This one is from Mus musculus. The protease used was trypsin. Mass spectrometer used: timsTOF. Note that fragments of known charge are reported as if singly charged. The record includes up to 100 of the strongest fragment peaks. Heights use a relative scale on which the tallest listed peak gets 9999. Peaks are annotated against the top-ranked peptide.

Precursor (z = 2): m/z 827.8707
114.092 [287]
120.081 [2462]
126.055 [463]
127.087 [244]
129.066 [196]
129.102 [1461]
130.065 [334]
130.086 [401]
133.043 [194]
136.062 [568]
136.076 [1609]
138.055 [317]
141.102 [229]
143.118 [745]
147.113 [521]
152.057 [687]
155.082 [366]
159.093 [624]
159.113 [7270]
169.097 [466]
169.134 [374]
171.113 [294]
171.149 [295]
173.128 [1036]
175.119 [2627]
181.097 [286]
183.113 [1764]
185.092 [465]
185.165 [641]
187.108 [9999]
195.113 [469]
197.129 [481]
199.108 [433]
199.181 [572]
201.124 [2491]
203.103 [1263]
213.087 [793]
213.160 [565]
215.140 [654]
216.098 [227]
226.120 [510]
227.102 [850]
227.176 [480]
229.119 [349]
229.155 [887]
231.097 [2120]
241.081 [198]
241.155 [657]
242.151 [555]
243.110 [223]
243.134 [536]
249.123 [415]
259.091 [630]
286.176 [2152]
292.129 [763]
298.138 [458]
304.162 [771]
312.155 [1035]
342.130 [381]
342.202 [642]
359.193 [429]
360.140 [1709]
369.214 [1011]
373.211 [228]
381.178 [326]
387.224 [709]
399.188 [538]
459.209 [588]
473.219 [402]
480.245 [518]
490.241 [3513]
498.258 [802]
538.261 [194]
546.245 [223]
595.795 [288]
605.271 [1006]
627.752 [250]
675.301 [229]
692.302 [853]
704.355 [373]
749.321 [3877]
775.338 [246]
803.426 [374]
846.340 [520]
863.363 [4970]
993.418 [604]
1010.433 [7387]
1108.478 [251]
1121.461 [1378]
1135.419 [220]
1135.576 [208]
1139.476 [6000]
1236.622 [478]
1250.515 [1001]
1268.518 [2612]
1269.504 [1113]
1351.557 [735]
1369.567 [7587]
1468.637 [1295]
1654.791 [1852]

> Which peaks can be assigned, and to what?
175.119 [y1]; 304.162 [y2]; 490.241 [y3]; 605.271 [y4]; 692.302 [y5]; 749.321 [y6]; 863.363 [y7]; 1010.433 [y8]; 1139.476 [y9]; 1268.518 [y10]; 1369.567 [y11]; 1468.637 [y12]; 187.108 [b2]; 286.176 [b3]; 387.224 [b4]; 473.219 [y3-17]; 846.340 [y7-17]; 1121.461 [y9-18]; 1250.515 [y10-18]; 169.097 [b2-18]; 369.214 [b4-18]; 498.258 [b5-18]; 159.113 [a2]; 173.128 [internal-VT-28]; 183.113 [internal-VT-18]; 201.124 [internal-VT]; 203.103 [internal-TE-28]; 213.087 [internal-TE-18]; 231.097 [internal-TE]; 241.081 [internal-EE-18]; 259.091 [internal-EE]; 342.130 [internal-TEE-18]; 360.140 [internal-TEE]; 459.209 [internal-VTEE]; 120.081 [imm F]; 159.093 [imm W]

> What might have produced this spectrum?
1) SVVTEEFNGSDWER | firm, 99%

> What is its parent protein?
Centromere protein V (Cenpv, Q9CXS4), residues 225 to 238.

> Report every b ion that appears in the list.
b2, b3 and b4.

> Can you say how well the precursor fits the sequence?
The theoretical value, m/z 827.8708, yields a relative error of -0.1 ppm.